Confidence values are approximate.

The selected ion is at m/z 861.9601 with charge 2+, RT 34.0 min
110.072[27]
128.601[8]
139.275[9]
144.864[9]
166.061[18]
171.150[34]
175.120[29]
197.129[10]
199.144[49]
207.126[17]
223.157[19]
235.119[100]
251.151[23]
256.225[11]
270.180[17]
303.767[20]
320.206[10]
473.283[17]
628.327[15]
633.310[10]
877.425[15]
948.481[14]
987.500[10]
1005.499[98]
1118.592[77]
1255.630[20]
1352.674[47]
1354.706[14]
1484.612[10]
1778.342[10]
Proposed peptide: VVATPHLGASTSEAQVR
Posterior probability: 0.99
Formula: C73H123N23O25
Calculated monoisotopic mass: 1721.9060 Da
Mass error: -0.2 ppm
Share of listed intensity explained: 82%
Backbone bonds with an ion: 10 of 16
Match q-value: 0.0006
Measured neutral mass: 1721.906 Da
Order not shown by the fragments: S10-E13, A14-V16
Peak assignments: immonium H = 110.072; a2 = 171.150; y1 = 175.120; b2 = 199.144; internal-PH-CO = 207.126; internal-HL-CO = 223.157; internal-PH = 235.119; internal-HL = 251.151; b3 = 270.180; y4 = 473.283; y12^2 = 628.327; y8 = 877.425; y9 = 948.481; y10-H2O = 987.500; y10 = 1005.499; y11 = 1118.592; y12 = 1255.630; y13 = 1352.674

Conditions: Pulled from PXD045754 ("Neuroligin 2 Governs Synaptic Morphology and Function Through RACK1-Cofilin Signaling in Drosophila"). Sample organism: Drosophila melanogaster. Conditions of this sample: extract: affinity pull-down. The digestion used trypsin. These are HCD spectra acquired on Q Exactive.